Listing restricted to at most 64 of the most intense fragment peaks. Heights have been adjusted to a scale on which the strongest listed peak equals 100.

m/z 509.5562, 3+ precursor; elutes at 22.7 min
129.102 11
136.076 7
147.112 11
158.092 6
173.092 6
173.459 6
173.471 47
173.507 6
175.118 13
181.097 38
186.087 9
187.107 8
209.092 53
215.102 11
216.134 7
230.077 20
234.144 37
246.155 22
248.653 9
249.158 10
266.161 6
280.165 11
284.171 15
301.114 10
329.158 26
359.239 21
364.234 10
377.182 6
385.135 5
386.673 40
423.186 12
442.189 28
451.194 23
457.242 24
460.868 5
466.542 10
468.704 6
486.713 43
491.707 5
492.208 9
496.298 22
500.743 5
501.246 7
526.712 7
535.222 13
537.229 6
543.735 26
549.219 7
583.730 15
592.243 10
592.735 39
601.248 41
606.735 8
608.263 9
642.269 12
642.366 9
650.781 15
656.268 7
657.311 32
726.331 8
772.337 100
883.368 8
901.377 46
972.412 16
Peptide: EPVDNAEN[+0.9840]C[+58.0055]HLAR (0.99)
Modified residues: deamidation on N8 and carboxymethylation on C9
Chemical formula: C61H95N19O25S
Error: +0.0 ppm
Explained intensity: 68%
Ions assigned:
- y1, 175.118
- y2, 246.155
- y3, 359.239
- y4, 496.298
- y4(2+), 248.653
- y5, 657.311
- y5(2+), 329.158
- y6, 772.337
- y6(2+), 386.673
- y7, 901.377
- y7(2+), 451.194
- y8, 972.412
- y8(2+), 486.713
- y9(2+), 543.735
- y10(2+), 601.248
- y11(2+), 650.781
- y12(3+), 466.542
- y1-17, 158.092
- y7-18, 883.368
- y7-18(2+), 442.189
- y9-17(2+), 535.222
- y10-18(2+), 592.243
- y10-17(2+), 592.735
- y11-17(2+), 642.269
- b2-18, 209.092
- b4-18, 423.186
- b5-18, 537.229
- b6-18, 608.263
- NA internal, 186.087
- VD-28 internal, 187.107
- VD internal, 215.102
- DN internal, 230.077
- DNA internal, 301.114

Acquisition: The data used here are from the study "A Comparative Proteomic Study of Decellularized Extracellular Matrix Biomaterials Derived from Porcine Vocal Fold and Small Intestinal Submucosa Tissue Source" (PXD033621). Source species: Sus scrofa. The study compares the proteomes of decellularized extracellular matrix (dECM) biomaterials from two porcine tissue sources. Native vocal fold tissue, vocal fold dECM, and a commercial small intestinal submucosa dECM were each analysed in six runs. Vocal fold dECM made by NaCl lysis, nuclease and isopropanol washes, then cryomilling. Lysates run as a single stacking gel band, reduced with DTT, alkylated with iodoacetic acid, trypsin digested. Nano-LC C18 3 h gradient, Orbitrap Fusion, HCD top speed. Sample details: material: vocal fold; treatment: native (not decellularized). Protein digestion was performed with trypsin. MS instrument: Orbitrap Fusion.